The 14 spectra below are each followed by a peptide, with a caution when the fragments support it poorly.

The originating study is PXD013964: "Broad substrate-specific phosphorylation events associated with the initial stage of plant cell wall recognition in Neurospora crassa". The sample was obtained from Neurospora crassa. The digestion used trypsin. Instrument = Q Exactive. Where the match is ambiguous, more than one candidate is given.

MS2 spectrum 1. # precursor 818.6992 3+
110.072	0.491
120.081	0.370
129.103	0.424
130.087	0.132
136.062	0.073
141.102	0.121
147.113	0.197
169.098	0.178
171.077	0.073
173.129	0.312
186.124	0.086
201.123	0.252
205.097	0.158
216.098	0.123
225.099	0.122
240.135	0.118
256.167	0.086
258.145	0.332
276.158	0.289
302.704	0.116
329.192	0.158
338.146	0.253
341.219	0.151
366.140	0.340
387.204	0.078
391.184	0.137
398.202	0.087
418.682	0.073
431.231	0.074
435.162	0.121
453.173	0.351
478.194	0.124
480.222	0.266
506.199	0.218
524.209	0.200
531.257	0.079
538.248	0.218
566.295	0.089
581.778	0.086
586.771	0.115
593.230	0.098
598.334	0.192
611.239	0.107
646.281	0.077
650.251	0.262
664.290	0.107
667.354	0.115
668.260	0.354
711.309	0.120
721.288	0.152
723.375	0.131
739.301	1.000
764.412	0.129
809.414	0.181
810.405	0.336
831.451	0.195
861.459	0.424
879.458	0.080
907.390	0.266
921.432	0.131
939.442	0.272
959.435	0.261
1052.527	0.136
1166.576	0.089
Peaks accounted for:
mz,ion
739.301,b8
110.072,imm. H
129.103,y1-18
120.081,imm. F
668.260,b7
453.173,b4
366.140,b3
810.405,y7
258.145,y2-18
276.158,y2
939.442,y8
907.390,b10
650.251,b7-18
338.146,a3
506.199,b5-18
538.248,y4
524.209,b5
147.113,y1
809.414,y15-98^2
169.098,AP internal
721.288,b8-18
391.184,y3
1052.527,y9
130.087,y1-17
723.375,y6
921.432,y8-18
216.098,TN internal
225.099,HS internal
141.102,AP-28 internal
435.162,b4-18
711.309,a8
240.135,APA internal
611.239,b6
593.230,b6-18
1166.576,y10
186.124,GK internal
418.682,b9^2
Peptide call: (ac)-ADHSASGAPALS(ph)TNIESGKFDEK
Est. probability: 65%
Alternative assignments: (ac)-ADHSASGAPALST(ph)NIESGKFDEK (35%)
From protein: Plasma membrane ATPase (pma-1, P07038)

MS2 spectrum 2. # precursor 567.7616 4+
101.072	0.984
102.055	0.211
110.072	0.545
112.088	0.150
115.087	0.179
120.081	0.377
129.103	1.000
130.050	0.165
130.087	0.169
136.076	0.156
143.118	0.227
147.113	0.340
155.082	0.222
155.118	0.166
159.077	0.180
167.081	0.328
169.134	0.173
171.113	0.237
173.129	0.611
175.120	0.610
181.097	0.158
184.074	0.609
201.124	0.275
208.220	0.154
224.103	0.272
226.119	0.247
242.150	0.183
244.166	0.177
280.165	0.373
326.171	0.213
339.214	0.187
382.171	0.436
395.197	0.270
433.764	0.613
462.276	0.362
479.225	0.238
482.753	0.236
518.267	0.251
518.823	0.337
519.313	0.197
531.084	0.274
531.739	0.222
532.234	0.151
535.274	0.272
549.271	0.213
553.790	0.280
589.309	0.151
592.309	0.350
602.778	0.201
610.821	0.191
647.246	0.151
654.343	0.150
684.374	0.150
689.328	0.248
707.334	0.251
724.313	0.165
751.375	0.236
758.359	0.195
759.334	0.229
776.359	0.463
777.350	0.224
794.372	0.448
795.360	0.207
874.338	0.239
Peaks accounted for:
mz,ion
129.103,y1-18
147.113,y1
553.790,b11-98^2
518.267,b10-98^2
482.753,b9-98^2
531.739,b9^2
602.778,b11^2
339.214,b3-98
130.087,y1-17
724.313,y7
589.309,b12-98^2
532.234,y5-18
112.088,imm. R-17
Peptide call: RLS(ph)PDRDAAAAAPTASSNDSSK
Est. probability: 90%
Alternative assignments: -
Modifications: phosphorylation on S3
Calculated monoisotopic mass: 2267.0179 Da
Precursor mass error: -0.3 ppm
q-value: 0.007
From protein: cyclin-dependent kinase (prk-6, Q7SB13)
Residues whose order the peaks leave open: R1-A9, A12-A15, S16-S21

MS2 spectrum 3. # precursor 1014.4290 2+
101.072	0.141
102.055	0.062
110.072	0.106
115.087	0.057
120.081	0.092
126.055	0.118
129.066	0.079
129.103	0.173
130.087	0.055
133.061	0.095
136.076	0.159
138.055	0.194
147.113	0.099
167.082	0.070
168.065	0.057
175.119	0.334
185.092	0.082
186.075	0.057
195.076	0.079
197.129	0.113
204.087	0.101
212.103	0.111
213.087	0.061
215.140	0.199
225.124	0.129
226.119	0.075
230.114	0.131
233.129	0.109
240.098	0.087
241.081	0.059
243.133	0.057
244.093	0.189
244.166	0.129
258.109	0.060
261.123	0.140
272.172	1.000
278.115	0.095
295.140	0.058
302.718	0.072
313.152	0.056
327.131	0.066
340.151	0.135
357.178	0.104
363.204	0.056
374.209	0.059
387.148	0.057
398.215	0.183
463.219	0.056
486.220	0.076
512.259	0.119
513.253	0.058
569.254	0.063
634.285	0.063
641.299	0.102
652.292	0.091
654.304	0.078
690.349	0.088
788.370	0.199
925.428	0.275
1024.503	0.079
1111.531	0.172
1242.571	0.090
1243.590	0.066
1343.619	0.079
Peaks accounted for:
mz,ion
272.172,y2
175.119,y1
925.428,y8-98
788.370,y7-98
215.140,a2
244.093,DQ internal
398.215,y4-98
1111.531,y10-98
101.072,imm. Q
340.151,b3-18
230.114,QT internal
225.124,b2-18
512.259,y5-98
212.103,QT-18 internal
110.072,imm. H
357.178,LDQ internal
641.299,y6-98
120.081,imm. F
1242.571,y11-98
1343.619,y12-98
1024.503,y9-98
486.220,b4
569.254,b5-18
102.055,a1
243.133,b2
463.219,y8-98^2
Peptide call: ELDQTTMSVHFENGS(ph)PR
Est. probability: 99%
Alternative assignments: -
Modifications: phosphorylation on S15
Calculated monoisotopic mass: 2026.8456 Da
Precursor mass error: -1.0 ppm
From protein: Nucleoporin Nup159/Nup146 N-terminal domain-containing protein (NCU08604, Q7SDF8)
Residues whose order the peaks leave open: E1-L2, D3-Q4, T5-S15

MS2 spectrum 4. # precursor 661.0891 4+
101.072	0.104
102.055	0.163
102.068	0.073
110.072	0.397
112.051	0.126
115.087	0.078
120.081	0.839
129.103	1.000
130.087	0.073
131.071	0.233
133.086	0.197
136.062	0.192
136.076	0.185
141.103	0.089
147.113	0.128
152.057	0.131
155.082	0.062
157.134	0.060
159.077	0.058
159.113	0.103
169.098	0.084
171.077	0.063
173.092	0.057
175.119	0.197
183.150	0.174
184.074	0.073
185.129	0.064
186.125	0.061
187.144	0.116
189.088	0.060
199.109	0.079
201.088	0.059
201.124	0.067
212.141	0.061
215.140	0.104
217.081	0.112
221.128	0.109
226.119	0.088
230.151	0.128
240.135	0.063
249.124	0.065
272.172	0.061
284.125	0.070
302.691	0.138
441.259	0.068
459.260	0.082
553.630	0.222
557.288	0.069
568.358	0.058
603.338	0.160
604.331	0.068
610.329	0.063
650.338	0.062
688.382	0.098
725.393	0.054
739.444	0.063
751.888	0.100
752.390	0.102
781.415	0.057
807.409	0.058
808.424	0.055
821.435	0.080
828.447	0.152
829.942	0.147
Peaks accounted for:
mz,ion
110.072,imm. H
175.119,y1
603.338,y5
828.447,y7
101.072,imm. Q
441.259,b4-98
272.172,y2
725.393,y13^2
Peptide call: SRKS(ph)PPSATSIAAIHTQPQPPHPR
Est. probability: 30%
Alternative assignments: S(ph)RKSPPSATSIAAIHTQPQPPHPR (20%); SRKSPPSATS(ph)IAAIHTQPQPPHPR (10%); SRKSPPS(ph)ATSIAAIHTQPQPPHPR (10%)

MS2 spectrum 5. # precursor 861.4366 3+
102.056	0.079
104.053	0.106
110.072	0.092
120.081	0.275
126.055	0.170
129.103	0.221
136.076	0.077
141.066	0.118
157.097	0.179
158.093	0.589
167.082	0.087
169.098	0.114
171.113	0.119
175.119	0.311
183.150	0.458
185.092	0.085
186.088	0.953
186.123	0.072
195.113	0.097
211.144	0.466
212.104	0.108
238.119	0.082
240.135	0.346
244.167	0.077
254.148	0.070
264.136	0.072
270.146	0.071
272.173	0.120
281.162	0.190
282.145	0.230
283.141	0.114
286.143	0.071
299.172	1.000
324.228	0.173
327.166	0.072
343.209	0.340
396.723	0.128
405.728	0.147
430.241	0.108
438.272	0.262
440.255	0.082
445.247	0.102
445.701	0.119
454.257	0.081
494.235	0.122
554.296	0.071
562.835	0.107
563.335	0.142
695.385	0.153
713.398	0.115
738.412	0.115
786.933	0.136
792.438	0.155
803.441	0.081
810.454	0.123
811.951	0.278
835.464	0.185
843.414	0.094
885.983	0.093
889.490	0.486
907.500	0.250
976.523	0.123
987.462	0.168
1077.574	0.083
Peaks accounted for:
mz,ion
299.172,b3
186.088,b2
158.093,a2
889.490,y9-98
211.144,IP internal
183.150,IP-28 internal
343.209,y3
175.119,y1
438.272,PIIN internal
282.145,b3-17
281.162,b3-18
157.097,SP-28 internal
324.228,IPI internal
987.462,y9
792.438,y8-98
695.385,y7-98
396.723,y8-98^2
976.523,y10-98
494.235,y9^2
171.113,GI internal
169.098,PA internal
283.141,NPA internal
212.104,NP internal
430.241,y4
104.053,imm. M
445.247,y9-98^2
195.113,PP internal
167.082,SP-18 internal
185.092,SP internal
1077.574,y11-98
327.166,PATG internal
270.146,PAT internal
Peptide call: NAIPIINPATGITMTSPPPS(ph)VSPAR
Est. probability: 50%
Alternative assignments: NAIPIINPATGITMTS(ph)PPPSVSPAR (20%); NAIPIINPATGITMTSPPPSVS(ph)PAR (20%)
From protein: Uncharacterized protein (NCU01559, Q1K4Y0)

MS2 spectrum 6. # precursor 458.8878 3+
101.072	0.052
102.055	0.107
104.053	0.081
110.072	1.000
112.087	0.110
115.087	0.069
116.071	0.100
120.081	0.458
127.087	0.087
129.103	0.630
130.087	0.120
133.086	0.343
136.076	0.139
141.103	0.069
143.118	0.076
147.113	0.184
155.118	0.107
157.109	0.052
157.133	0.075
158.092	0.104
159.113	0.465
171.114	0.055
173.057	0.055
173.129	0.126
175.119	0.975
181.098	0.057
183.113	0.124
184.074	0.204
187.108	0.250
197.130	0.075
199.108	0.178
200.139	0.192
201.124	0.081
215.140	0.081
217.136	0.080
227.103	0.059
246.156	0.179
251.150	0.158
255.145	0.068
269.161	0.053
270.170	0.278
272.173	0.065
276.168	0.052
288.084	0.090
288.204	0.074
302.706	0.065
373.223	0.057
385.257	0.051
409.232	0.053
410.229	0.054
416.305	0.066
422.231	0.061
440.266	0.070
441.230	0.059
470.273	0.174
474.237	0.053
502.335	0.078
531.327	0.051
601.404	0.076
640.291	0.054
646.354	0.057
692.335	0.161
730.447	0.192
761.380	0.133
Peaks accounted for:
mz,ion
175.119,y1
200.139,a2
761.380,y6
112.087,imm. R-17
158.092,y1-17
288.204,y2
646.354,y5
157.109,y1-18
531.327,y4
Peptide call: NLGDDVDDDKLR
Est. probability: 99%
Alternative assignments: -
Modifications: none
Calculated monoisotopic mass: 1373.6423 Da
Precursor mass error: -0.5 ppm
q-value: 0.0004
From protein: Polyadenylate-binding protein, cytoplasmic and nuclear (pabp-1, Q7S6N6)
Residues whose order the peaks leave open: N1-V6, D9-K10

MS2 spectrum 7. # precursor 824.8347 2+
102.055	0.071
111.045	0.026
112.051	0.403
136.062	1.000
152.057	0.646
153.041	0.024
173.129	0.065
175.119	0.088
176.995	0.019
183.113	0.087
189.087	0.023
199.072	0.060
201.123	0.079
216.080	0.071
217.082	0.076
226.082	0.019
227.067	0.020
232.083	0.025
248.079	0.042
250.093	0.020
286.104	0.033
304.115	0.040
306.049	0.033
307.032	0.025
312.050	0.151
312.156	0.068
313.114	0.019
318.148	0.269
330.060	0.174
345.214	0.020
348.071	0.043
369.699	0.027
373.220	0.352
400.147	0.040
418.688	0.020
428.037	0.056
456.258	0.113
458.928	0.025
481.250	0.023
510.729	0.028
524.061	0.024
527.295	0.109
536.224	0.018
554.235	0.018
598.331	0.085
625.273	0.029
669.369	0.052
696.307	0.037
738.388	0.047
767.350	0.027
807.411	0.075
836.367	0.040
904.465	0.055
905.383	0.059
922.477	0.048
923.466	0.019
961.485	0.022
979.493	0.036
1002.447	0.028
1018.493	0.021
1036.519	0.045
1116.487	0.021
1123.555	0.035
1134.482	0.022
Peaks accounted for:
mz,ion
373.220,y3
456.258,y4-98
527.295,y5-98
175.119,y1
183.113,b2-18
598.331,y6-98
201.123,b2
102.055,imm. E
312.156,b3-18
173.129,a2
669.369,y7-98
836.367,y8-98
304.115,SES internal
696.307,y6
286.104,SES-18 internal
625.273,y5
510.729,y10-98^2
767.350,y7
1134.482,y12-98
418.688,y8-98^2
536.224,y4-18
554.235,y4
Peptide call: LSESGGPSS(ph)AAAT(ph)PTR
Est. probability: 80%
Alternative assignments: LSESGGPS(ph)SAAAT(ph)PTR (5%); LSES(ph)GGPSSAAAT(ph)PTR (5%)
From protein: High mobility group protein (NCU02819, V5IQP5)

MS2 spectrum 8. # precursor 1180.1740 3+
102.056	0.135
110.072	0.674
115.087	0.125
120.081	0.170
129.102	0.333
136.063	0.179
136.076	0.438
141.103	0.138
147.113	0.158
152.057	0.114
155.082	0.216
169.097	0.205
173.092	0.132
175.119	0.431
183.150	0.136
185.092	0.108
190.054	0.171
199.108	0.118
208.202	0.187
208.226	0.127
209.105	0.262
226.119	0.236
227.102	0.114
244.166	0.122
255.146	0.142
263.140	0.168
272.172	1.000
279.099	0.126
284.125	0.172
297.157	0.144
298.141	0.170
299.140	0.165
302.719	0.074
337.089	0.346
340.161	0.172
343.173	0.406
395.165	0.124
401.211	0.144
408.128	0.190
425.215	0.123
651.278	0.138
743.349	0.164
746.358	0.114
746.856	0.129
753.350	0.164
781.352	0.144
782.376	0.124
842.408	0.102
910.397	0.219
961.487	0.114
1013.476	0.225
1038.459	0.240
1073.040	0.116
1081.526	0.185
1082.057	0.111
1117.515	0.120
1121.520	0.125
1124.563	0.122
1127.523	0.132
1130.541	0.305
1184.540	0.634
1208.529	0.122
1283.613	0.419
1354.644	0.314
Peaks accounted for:
mz,ion
272.172,y2
110.072,imm. H
1184.540,y11
175.119,y1
1283.613,y12
1354.644,y13
1038.459,b9
1013.476,y9
910.397,b8
743.349,y6
753.350,a7
401.211,b4
781.352,b7
255.146,y2-17
102.056,imm. E
1127.523,y10
746.856,y14^2 M+1
1208.529,b11-98
746.358,y14^2
842.408,y7
Peptide call: ADITDQHEQTS(ph)PTELDDAHAVGNGNVNNNEPR
Est. probability: 70%
Alternative assignments: ADITDQHEQT(ph)SPTELDDAHAVGNGNVNNNEPR (10%); ADITDQHEQTSPT(ph)ELDDAHAVGNGNVNNNEPR (10%)
From protein: MADS box protein (NCU07430, Q7SF22)

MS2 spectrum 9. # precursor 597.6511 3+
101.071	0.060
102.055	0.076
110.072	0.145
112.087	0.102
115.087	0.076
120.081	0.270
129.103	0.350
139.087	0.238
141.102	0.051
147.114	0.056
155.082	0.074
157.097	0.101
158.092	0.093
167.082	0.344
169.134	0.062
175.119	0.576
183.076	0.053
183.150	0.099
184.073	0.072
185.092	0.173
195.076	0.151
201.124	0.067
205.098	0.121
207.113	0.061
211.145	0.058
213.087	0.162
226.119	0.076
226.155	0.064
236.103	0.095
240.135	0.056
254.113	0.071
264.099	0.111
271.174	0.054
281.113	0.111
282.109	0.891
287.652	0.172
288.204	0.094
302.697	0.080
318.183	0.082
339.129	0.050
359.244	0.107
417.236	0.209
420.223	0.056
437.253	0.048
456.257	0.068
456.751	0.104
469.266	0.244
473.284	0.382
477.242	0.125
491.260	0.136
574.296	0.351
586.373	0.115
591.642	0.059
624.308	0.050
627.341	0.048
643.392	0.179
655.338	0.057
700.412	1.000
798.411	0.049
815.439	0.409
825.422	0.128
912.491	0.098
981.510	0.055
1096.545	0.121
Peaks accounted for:
mz,ion
175.119,y1
574.296,y6
287.652,y6^2
477.242,y5
112.087,imm. R-17
158.092,y1-17
102.055,imm. E
591.642,prec-18^3
420.223,y4
Peptide call: KLEVLS(ph)PGLTVPGASSR
Est. probability: 80%
Alternative assignments: KLEVLSPGLT(ph)VPGASSR (10%)
From protein: alpha-1,3-glucan synthase (NCU08132, Q7S4J9)

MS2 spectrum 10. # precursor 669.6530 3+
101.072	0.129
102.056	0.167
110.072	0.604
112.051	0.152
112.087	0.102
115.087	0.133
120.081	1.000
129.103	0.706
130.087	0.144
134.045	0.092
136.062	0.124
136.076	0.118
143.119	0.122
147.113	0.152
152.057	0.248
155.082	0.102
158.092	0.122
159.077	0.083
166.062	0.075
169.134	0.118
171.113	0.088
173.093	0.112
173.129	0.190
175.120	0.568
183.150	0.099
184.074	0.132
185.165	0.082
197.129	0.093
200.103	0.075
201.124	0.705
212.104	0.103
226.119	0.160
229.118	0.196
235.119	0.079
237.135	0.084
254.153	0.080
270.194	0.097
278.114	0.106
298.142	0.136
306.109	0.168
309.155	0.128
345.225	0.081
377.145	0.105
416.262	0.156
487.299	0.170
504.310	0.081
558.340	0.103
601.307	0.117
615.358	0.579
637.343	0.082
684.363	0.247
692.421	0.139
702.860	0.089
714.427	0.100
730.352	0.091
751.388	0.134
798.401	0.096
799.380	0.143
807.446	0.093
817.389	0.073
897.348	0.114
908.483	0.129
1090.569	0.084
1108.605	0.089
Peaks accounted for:
mz,ion
120.081,imm. F
110.072,imm. H
175.120,y1
684.363,y5
751.388,y13^2
101.072,imm. Q
158.092,y1-17
169.134,a2
112.087,imm. R-17
798.401,y6
197.129,b2
702.860,y12^2
Peptide call: VPQT(ph)PPISTAHNPHFQR
Est. probability: 90%
Alternative assignments: -
Modifications: phosphorylation on T4
Calculated monoisotopic mass: 2005.9524 Da
Precursor mass error: -7.6 ppm
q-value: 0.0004
From protein: mRNA-capping enzyme subunit beta (NCU09449, Q7S0G4)
Residues whose order the peaks leave open: V1-P2, Q3-T4, P6-H11, P13-Q16

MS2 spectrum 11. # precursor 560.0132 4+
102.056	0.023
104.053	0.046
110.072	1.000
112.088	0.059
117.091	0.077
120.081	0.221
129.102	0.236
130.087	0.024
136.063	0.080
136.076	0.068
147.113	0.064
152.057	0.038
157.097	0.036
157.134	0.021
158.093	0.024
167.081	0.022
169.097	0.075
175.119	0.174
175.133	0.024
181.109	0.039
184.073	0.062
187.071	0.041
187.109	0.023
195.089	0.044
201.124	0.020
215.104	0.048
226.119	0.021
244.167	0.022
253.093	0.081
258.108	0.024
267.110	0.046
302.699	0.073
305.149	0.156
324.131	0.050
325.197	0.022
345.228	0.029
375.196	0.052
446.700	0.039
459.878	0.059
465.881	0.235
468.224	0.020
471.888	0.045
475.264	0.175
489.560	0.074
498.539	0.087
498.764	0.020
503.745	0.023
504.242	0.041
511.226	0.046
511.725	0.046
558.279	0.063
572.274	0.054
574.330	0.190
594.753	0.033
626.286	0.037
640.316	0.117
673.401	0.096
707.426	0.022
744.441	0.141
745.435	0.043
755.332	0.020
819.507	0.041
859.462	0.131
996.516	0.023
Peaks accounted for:
mz,ion
110.072,imm. H
129.102,VG-28 internal
120.081,b2-17^2
574.330,y6
475.264,y5
175.119,y1
744.441,y8
859.462,y9
640.316,b8-98
673.401,y7
498.539,b15^3
253.093,HD internal
112.088,imm. R-17
572.274,b13-98^2
324.131,HDA internal
195.089,GH internal
187.071,DA internal
157.097,VG internal
158.093,y1-17
503.745,b12-98^2
996.516,y10
325.197,b3-98
498.764,y10^2
468.224,b11-98^2
Peptide call: RVS(ph)GSGGGHGTAHHDAVVGSGVR
Est. probability: 60%
Alternative assignments: RVSGS(ph)GGGHGTAHHDAVVGSGVR (35%); RVSGSGGGHGT(ph)AHHDAVVGSGVR (5%)
From protein: Uncharacterized protein (NCU09693, V5IL77)

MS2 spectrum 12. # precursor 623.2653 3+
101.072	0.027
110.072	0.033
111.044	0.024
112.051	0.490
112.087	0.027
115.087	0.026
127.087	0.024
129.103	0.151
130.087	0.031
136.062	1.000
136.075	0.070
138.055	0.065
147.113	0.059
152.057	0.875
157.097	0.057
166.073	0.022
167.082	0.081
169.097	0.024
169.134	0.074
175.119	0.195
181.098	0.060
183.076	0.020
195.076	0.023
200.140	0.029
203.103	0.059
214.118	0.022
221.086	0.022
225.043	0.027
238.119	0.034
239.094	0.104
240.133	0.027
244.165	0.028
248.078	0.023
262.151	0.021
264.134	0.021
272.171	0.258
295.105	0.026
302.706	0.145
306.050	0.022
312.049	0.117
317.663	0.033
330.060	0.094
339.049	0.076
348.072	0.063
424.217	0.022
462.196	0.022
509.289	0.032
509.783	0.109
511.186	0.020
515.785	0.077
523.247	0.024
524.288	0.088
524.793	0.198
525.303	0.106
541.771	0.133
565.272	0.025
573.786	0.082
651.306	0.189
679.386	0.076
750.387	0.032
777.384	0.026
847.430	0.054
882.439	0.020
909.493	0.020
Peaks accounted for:
mz,ion
175.119,y1
651.306,y7
847.430,y9
112.087,imm. R-17
523.247,y5
424.217,y9^2
462.196,b3-18
262.151,y2
511.186,b7^2
Peptide call: RRS(ph)S(ph)LM(ox)NPVGASSSSR
Est. probability: 90%
Alternative assignments: -
Modifications: phosphorylation on S3, phosphorylation on S4 and oxidation on M6
Calculated monoisotopic mass: 1866.7809 Da
Precursor mass error: -3.6 ppm
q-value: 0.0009
From protein: Nucleotide-sugar transporter (NCU03097, Q7SCZ0)
Residues whose order the peaks leave open: R1-N7, P8-V9, G10-A11

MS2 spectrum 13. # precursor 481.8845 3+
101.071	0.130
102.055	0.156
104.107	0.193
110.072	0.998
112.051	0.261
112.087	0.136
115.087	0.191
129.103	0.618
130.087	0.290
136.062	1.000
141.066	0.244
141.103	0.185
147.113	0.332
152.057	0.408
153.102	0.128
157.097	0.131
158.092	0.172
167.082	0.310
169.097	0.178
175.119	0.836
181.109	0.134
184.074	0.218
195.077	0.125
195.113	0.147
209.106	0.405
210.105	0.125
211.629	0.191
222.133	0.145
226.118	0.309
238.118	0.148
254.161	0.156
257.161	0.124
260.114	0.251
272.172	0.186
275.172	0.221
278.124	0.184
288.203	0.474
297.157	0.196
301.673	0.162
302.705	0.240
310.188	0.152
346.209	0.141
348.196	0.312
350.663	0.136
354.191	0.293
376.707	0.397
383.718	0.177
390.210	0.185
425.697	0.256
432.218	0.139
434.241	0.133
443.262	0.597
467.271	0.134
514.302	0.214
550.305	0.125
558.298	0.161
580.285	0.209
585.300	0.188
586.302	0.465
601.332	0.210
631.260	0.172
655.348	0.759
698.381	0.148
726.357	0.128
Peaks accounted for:
mz,ion
129.103,y1-18
443.262,y5
147.113,y1
354.191,b3-98
130.087,y1-17
275.172,y3
514.302,y6
601.332,y7
698.381,y8
222.133,y5^2
346.209,y4
112.087,imm. R-17
467.271,b4-98
101.071,a1
257.161,y3-18
Peptide call: QRS(ph)IT(ph)PSAPAGAK
Est. probability: 99%
Alternative assignments: -
Modifications: phosphorylation on S3 and phosphorylation on T5
Calculated monoisotopic mass: 1442.6320 Da
Precursor mass error: -0.2 ppm
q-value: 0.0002
From protein: SPT2-domain-containing protein (NCU00980, Q7SGE2)
Residues whose order the peaks leave open: Q1-T5, G11-A12

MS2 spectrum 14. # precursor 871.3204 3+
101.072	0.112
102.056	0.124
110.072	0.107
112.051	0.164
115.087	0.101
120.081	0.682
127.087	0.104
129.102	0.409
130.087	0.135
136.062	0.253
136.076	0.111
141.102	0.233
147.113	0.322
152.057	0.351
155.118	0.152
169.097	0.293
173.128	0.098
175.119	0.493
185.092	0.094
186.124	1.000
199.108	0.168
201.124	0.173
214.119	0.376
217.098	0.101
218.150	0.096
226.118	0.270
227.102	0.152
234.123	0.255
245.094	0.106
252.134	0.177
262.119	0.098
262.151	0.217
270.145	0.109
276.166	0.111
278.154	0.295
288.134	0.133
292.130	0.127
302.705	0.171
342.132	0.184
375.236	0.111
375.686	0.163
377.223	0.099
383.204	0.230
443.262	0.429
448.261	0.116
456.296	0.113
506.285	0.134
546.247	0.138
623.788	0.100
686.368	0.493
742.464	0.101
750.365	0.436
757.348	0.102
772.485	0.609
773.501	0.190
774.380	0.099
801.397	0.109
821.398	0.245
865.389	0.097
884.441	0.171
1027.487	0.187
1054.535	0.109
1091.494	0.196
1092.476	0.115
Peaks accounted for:
mz,ion
186.124,a2
175.119,y1
686.368,y6-64
750.365,y6
214.119,b2
262.151,y2
1091.494,y9
1027.487,y9-64
342.132,PED internal
375.686,y6^2
546.247,y9^2
102.056,imm. E
375.236,y3
801.397,y7-64
865.389,y7
Peptide call: NVEEDNES(ph)DLS(ph)EPEDPM(ox)MLSR
Est. probability: 75%
Alternative assignments: NVEEDNES(ph)DLS(ph)EPEDPMM(ox)LSR (15%)
From protein: Zuotin (NCU03009, Q1K934)